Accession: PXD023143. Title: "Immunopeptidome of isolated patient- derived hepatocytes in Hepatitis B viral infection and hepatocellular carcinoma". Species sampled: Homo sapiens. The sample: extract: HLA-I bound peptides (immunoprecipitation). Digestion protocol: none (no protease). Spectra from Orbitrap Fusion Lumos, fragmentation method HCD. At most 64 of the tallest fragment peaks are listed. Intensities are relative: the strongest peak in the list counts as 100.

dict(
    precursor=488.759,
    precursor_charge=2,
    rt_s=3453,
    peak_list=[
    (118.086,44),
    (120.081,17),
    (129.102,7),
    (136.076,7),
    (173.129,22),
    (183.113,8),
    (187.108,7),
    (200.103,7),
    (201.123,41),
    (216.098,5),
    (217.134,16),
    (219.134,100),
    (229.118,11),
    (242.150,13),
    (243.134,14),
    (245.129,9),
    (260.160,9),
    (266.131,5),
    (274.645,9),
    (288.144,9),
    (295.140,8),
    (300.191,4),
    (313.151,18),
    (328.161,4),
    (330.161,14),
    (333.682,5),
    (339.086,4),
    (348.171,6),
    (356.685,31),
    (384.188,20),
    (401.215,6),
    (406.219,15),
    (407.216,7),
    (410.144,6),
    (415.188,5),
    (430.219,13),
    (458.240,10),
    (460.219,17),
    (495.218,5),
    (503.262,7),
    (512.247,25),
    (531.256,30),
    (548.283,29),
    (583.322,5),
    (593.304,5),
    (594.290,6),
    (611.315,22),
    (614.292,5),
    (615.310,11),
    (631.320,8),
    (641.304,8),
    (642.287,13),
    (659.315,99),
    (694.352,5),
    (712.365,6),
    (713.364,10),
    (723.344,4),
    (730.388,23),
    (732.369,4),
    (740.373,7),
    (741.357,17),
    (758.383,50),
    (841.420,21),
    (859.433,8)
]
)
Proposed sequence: FPSQAQVTV (confidence 0.80) or PFSQAQVTV (confidence 0.20)
Measured neutral mass: 975.503 Da
Peak identities (first sequence): 118.086: y1; 120.081: imm. F; 200.103: int(QA); 201.123: y2-H2O; 216.098: int(SQ); 217.134: a2; 219.134: y2; 245.129: b2; 295.140: int(PSQ-H2O); 300.191: y3-H2O; 313.151: int(PSQ); 328.161: int(QAQ); 384.188: int(PSQA); 460.219: b4; 503.262: a5; 512.247: int(PSQAQ); 531.256: b5; 611.315: int(PSQAQV); 631.320: a6; 641.304: b6-H2O; 642.287: b6-NH3; 659.315: b6; 730.388: a7; 740.373: b7-H2O; 741.357: b7-NH3; 758.383: b7; 841.420: b8-H2O; 859.433: b8